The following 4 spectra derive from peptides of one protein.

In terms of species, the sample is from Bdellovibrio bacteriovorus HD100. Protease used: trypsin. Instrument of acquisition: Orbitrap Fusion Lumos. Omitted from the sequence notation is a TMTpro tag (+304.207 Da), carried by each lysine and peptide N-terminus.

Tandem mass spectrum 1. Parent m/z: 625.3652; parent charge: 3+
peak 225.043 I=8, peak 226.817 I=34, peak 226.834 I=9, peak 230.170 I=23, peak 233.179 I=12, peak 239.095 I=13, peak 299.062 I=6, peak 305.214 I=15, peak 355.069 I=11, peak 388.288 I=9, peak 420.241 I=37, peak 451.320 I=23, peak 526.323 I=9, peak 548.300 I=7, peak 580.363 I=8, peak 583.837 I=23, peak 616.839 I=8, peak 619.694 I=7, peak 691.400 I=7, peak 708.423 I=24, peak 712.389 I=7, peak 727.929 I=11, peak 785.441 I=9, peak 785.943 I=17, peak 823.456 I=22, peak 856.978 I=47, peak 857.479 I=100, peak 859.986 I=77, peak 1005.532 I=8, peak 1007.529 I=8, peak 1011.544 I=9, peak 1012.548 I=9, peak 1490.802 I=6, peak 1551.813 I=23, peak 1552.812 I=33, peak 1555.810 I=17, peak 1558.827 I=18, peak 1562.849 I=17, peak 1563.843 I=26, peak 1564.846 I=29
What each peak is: y1 451.32, y2 580.36, y3 708.42, y4 823.46, y7^2 727.93, b1 420.24, b2 548.30, b4^2 526.32, b5^2 583.84, b7^2 712.39, y3-NH3 691.40, p-NH3^3 619.69, whole tag 305.21
Candidates:
#1 DQAKDQEK 99%

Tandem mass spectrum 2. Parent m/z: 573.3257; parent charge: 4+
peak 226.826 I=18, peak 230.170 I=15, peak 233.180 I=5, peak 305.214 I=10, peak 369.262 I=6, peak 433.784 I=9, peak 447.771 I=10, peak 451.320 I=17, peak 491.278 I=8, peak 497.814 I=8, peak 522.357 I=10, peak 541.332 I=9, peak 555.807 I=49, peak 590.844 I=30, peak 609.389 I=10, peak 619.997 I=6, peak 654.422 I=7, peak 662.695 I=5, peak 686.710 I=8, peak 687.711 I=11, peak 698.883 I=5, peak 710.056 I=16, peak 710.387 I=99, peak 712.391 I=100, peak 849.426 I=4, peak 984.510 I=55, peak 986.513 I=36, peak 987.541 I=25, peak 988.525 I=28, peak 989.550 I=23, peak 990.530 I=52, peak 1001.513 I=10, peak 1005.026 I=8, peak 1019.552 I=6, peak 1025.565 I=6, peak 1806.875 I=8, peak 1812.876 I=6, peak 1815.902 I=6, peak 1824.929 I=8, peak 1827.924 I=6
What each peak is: y1 451.32, y2 522.36, y3 609.39, y5^2 447.77, y7^2 555.81, b1^2 369.26, b2^2 433.78, b3^2 497.81, b5^2 590.84, b7^2 698.88, whole tag 305.21
Candidates:
#1 KEQADSERESAK 99%

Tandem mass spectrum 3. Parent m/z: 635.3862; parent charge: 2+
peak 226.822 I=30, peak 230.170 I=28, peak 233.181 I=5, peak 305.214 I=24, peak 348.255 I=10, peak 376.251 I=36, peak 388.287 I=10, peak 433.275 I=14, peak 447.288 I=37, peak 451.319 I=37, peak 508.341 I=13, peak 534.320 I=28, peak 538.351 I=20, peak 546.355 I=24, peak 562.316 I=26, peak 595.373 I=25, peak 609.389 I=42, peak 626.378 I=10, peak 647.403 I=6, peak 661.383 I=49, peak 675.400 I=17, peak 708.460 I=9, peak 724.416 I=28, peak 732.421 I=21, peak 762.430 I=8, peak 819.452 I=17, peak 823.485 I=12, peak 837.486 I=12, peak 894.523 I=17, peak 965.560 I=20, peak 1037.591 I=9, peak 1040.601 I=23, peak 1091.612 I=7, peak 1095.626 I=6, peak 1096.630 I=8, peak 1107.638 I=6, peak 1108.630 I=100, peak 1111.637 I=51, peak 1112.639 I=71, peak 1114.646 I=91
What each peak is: y1 451.32, y2 538.35, y3 609.39, y4 724.42, y5 823.49, y6 894.52, b1 376.25, b2 447.29, b3 546.36, b4 661.38, b5 732.42, b6 819.45, a1 348.26, p-H2O^2 626.38, whole tag 305.21
Candidates:
#1 AAVDASK 99%

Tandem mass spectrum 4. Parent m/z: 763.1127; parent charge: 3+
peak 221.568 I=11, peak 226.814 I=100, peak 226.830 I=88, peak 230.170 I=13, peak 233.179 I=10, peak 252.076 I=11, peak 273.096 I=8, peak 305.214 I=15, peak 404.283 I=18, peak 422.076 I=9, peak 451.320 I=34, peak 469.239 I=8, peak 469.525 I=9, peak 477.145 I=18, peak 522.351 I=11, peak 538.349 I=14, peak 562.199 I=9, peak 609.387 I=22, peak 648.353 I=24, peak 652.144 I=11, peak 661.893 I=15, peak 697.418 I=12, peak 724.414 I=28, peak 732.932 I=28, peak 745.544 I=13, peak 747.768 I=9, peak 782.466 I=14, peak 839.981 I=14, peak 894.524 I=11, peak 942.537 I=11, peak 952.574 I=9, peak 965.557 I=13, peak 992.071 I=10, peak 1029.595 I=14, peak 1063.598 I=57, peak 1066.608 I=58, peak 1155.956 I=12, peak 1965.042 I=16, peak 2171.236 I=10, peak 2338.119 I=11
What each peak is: y1 451.32, y2 538.35, y3 609.39, y4 724.41, y6 894.52, y7 965.56, y12^2 942.54, b1 404.28, b3 648.35, b6^2 661.89, b7^2 697.42, b8^2 732.93, b9^2 782.47, b10^2 839.98, whole tag 305.21
Candidates:
#1 VEDELKAAVDASK 99%

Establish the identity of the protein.
Uncharacterized protein (Bd2697, Q6MJS2).

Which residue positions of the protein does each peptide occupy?
KEQADSERESAK (93-104), DQAKDQEK (163-170), VEDELKAAVDASK (256-268), AAVDASK (262-268).

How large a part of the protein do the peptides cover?
8%, that is 33 of 407 residues.